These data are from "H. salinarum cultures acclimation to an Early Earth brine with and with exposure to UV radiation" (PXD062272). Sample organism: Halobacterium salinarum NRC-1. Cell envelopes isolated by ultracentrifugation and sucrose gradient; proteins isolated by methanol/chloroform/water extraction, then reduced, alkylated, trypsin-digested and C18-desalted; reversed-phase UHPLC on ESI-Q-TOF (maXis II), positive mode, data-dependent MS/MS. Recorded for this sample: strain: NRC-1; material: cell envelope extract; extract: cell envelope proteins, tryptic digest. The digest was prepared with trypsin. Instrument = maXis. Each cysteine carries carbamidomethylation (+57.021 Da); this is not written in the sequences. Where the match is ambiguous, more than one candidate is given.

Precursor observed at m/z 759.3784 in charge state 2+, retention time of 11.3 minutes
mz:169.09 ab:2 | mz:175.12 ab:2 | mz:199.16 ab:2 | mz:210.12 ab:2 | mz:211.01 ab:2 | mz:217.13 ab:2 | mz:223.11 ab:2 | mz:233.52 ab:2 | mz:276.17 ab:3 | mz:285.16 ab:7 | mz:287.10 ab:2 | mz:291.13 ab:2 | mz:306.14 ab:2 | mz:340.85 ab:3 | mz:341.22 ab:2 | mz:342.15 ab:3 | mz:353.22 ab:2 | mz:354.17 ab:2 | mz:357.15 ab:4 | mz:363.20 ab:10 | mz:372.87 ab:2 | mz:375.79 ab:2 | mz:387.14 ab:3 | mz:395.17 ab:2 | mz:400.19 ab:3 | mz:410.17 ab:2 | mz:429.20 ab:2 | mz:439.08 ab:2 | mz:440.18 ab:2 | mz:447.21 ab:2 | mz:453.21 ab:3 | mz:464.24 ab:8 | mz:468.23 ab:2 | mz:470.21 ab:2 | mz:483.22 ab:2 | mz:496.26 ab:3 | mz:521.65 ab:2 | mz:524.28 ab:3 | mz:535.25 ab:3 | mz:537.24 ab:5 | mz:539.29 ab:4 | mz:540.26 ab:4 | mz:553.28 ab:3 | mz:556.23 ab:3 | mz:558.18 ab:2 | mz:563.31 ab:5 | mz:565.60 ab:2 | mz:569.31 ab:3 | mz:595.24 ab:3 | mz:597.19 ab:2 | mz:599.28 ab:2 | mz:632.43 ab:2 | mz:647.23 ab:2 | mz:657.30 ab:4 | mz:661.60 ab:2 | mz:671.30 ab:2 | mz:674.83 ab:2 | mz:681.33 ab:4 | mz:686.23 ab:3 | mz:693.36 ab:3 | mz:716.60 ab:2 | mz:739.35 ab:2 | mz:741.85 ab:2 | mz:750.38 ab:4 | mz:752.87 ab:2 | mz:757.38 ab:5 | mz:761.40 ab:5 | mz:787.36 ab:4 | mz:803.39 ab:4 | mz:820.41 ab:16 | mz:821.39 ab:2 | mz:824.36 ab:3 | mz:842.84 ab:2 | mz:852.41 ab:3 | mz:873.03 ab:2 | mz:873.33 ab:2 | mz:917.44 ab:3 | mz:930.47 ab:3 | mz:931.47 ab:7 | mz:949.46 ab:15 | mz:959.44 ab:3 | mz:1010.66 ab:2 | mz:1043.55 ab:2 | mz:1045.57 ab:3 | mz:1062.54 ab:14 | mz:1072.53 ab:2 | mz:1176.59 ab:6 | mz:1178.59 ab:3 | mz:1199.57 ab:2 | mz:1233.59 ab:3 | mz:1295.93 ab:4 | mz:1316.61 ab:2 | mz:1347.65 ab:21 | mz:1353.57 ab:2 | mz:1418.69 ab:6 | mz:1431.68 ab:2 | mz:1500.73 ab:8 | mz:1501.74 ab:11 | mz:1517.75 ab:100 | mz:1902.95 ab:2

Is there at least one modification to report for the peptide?
None.

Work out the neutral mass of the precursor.
1516.742 Da, which is the difference m/z − 1.00728 multiplied by 2.

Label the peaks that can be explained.
y1 175.12, y2 276.17, b3 285.16, internal ANGN 357.15, y3 363.20, y4-NH3 447.21, y4 464.24, y5 563.31, b6 569.31, precursor-H2O^2 750.38, y7-NH3 803.39, y7 820.41, y8 949.46, y9 1062.54, y10 1176.59, y11 1233.59, y12 1347.65, y13 1418.69, precursor 1517.75

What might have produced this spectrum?
VANGNLEQEVTSTR [confident, 99%]

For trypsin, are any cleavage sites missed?
It has none.

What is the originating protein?
Sensory rhodopsin I transducer (htr1, P0DMI3), residues 71 to 84.

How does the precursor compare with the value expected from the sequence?
Compared with the calculated m/z (759.3814), the error amounts to -3.9 ppm.